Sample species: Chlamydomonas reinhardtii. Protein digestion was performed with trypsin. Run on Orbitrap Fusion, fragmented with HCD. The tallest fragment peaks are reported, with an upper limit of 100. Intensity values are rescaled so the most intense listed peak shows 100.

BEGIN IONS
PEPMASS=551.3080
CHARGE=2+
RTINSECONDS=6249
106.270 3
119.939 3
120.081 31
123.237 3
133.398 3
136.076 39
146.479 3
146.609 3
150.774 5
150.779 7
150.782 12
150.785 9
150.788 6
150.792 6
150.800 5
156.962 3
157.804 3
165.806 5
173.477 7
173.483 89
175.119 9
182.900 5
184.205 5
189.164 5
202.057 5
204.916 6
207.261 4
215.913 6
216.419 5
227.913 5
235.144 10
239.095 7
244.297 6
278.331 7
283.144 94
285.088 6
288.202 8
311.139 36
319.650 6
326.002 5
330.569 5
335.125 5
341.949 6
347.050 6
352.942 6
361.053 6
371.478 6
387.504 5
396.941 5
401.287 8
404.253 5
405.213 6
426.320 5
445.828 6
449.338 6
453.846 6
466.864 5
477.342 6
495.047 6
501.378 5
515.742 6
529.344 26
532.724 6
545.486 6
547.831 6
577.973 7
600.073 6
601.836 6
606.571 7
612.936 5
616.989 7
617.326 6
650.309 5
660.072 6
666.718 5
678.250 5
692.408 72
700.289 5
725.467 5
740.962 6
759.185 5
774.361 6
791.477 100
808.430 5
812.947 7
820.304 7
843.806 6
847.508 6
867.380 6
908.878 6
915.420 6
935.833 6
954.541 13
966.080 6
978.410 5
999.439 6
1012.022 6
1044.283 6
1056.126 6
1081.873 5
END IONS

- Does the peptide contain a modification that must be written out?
  No.

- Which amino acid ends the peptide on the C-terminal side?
  R (arginine).

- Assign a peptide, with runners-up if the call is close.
  FYVYQLLR, 99%

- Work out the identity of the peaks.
  175.119 y1, 288.202 y2, 401.287 y3, 529.344 y4, 692.408 y5, 791.477 y6, 954.541 y7, 311.139 b2, 283.144 a2, 405.213 int. YQL, 120.081 immonium F, 136.076 immonium Y

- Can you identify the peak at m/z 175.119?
  The signal at m/z 175.119 corresponds to y1, namely the last residue (R), charge 1+.